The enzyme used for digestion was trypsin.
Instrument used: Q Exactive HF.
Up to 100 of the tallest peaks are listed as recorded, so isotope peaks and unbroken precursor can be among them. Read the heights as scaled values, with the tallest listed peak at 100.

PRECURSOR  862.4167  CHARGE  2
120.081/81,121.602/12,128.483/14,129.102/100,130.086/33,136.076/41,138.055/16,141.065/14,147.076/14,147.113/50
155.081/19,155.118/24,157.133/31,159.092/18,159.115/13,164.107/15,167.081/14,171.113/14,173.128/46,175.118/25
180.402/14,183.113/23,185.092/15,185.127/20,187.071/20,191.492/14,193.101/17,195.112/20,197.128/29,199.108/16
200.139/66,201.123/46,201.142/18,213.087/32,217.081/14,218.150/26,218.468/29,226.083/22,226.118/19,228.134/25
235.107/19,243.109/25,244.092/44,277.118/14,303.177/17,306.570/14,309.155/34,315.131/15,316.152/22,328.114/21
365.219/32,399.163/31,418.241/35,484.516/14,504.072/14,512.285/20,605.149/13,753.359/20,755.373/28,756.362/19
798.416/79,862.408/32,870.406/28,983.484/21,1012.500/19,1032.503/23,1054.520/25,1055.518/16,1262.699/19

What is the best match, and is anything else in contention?
IADQNQALDGADFFAK
Conf.: very strong

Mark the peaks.
120.081 (immonium F); 129.102 (y1-H2O); 130.086 (y1-NH3); 147.113 (y1); 157.133 (a2); 185.127 (b2); 200.139 (y2-H2O); 201.123 (y2-NH3); 201.142 (y2-H2O M+1); 218.150 (y2); 244.092 (int. DGA); 315.131 (int. ADQ); 365.219 (y3); 512.285 (y4); 755.373 (y7); 870.406 (y8); 983.484 (y9); 1054.520 (y10); 1055.518 (y10 M+1)

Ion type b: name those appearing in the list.
b2.